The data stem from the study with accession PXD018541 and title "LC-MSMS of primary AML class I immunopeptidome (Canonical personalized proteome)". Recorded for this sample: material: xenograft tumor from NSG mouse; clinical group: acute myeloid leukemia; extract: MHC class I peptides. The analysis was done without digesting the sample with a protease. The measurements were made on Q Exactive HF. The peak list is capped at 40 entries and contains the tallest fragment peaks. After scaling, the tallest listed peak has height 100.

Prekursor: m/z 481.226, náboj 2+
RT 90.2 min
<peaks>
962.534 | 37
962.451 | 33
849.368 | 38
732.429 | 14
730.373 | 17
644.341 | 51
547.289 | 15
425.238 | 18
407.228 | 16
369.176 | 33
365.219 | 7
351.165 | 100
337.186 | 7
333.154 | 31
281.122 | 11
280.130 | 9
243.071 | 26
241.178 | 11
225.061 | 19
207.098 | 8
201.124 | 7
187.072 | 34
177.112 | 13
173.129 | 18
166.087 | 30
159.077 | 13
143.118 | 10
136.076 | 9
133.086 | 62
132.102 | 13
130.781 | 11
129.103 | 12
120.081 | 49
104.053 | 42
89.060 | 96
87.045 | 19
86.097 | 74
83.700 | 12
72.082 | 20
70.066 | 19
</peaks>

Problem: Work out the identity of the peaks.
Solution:
- 86.097: L/I immonium
- 644.341: y6
- 120.081: F immonium
- 104.053: M immonium
- 187.072: b2
- 166.087: y1
- 70.066: P immonium
- 547.289: y5
- 159.077: a2
- 280.130: y2
- 365.219: int. PPGL

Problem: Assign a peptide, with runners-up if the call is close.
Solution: GEMPPGLNF - 99%

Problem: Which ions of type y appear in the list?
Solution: y1, y2, y5 and y6.

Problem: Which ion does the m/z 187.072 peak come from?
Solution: m/z 187.072 corresponds to b2, i.e. the first 2 residues (GE), charge 1+.

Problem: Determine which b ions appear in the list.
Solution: b2.

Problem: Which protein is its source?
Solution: Peroxisomal biogenesis factor 19 (PEX19, P40855), residues 270 to 278.